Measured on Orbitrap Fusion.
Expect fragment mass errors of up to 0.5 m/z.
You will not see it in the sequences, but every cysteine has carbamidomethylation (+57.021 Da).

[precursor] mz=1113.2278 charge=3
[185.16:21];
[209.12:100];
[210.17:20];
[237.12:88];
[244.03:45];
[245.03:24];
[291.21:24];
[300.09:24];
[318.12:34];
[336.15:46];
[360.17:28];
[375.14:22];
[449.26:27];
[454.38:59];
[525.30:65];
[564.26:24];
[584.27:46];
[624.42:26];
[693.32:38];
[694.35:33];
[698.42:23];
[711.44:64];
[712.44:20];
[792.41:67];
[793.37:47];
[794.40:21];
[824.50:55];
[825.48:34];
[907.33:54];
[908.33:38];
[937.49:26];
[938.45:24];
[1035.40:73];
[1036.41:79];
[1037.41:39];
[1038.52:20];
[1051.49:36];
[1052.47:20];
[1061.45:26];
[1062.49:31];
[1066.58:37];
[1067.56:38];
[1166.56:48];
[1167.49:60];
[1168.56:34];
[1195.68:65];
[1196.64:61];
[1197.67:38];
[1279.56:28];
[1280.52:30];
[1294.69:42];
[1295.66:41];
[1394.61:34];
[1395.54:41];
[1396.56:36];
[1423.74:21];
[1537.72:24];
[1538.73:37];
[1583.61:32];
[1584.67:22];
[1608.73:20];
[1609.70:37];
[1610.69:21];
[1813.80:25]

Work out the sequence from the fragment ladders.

At charge 3+, a precursor m/z of 1113.2278 gives a neutral mass of 3336.662 Da.

y ladder, read from the C-terminal end, beginning with water plus a proton (19.018):
y? 291.21: +272.19 = a gap (residues unknown)
y? 454.38: +163.17 = Y
y? 525.30: +70.92 = A
y? 624.42: +99.12 = V
y? 711.44: +87.02 = S
y? 824.50: +113.06 = L/I
y? 937.49: +112.99 = L/I
y? 1066.58: +129.09 = E
y? 1195.68: +129.10 = E
y? 1294.69: +99.01 = V
y? 1537.72: +243.03 = tentatively D + K/Q, or E + N, or G + W, or R + S, order unknown
y? 1608.73: +71.01 = A
From the last y ion up to MH+: 1728.94 = a gap (residues unknown)

b ions: N-terminus first, starting mass one proton (1.007):
b2 237.12: +236.11 = tentatively H + V, order unknown
b3 336.15: +99.03 = V
b4 449.26: +113.11 = L/I
b5 564.26: +115.00 = D
b6 693.32: +129.06 = E
b7 792.41: +99.09 = V
b9 1035.40: +242.99 = tentatively D + K/Q, or E + N, or G + W, or R + S, order unknown
b10 1166.56: +131.16 = M
b11 1279.56: +113.00 = L/I
b12 1394.61: +115.05 = D

From b 1394.61, y 1608.73 and the neutral mass: 335.34 = a gap (residues unknown)

These singly charged ions give only part of the sequence: [236.11]VLDEV[242.99]MLD[335.34]A[243.03]VEELLSVAY[272.19]. Each L may be isoleucine.

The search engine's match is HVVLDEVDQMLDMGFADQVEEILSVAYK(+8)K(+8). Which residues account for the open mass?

Gap 236.11 -> HV (236.127)
Gap 242.99 -> DQ (243.086)
Gap 335.34 -> MGF (335.130)
Gap 243.03 -> DQ (243.086)
Gap 272.19 -> K(+8)K(+8) (272.218)
Peptide mass: 3336.659 Da (calculated).

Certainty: 99%
Labelled peaks:
mz,ion
209.12,a2
237.12,b2
1035.40,b9
792.41,b7
1195.68,y10
525.30,y4
711.44,y6
1196.64,y10 iso1
454.38,y3
824.50,y7
907.33,y16^2+ or b8
1166.56,b10
584.27,b10^2+
336.15,b3
1294.69,y11
1295.66,y11 iso1
693.32,b6
1067.56,y28^3+
1066.58,y9
825.48,y7 iso1
1394.61,b12
1279.56,b11
449.26,b4
937.49,y8
624.42,y5
1537.72,y13
291.21,y2
564.26,b5
1608.73,y14
712.44,y6 iso1